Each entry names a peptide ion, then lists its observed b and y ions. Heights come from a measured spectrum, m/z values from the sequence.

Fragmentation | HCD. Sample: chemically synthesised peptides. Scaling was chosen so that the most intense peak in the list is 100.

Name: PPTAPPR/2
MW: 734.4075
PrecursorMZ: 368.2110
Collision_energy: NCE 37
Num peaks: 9
175.1190 27 y1
195.1128 8 b2
272.1717 12 y2
319.6847 9 y6^2
367.1976 9 b4
369.2245 54 y3
440.2616 65 y4
541.3093 100 y5
638.3621 74 y6

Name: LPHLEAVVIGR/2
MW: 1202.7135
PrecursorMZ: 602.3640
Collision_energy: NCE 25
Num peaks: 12
211.1441 2 b2
348.2030 4 b3
444.2929 1 y4
461.2871 2 b4
497.2956 100 y9^2
543.3613 1 y5
545.8220 18 y10^2
590.3297 1 b5
614.3984 3 y6
743.4410 8 y7
856.5251 6 y8
993.5840 4 y9

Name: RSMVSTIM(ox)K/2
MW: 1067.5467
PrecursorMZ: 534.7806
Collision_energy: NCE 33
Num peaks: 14
147.1128 34 y1
294.1482 54 y2
375.1809 3 b3
388.2102 3 b7^2
407.2323 5 y3
474.2493 11 b4
508.2799 1 y4
561.2814 11 b5
595.3120 4 y5
662.3290 84 b6
694.3804 1 y6
775.4131 100 b7
912.4529 1 y8
922.4485 22 b8

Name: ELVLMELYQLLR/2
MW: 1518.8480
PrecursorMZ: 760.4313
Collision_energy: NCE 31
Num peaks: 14
175.1190 47 y1
243.1339 66 b2
288.2030 19 y2
342.2024 51 b3
401.2871 11 y3
455.2864 17 b4
529.3456 21 y4
692.4090 53 y5
715.3695 9 b6
805.4930 38 y6
934.5356 83 y7
1065.5762 100 y8
1178.6602 76 y9
1277.7286 23 y10

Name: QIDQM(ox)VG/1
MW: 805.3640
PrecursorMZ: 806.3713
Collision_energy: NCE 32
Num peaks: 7
175.1077 26 y2
242.1499 21 b2
322.1431 74 y3
357.1768 100 b3
450.2017 22 y4
485.2354 31 b4
632.2708 26 b5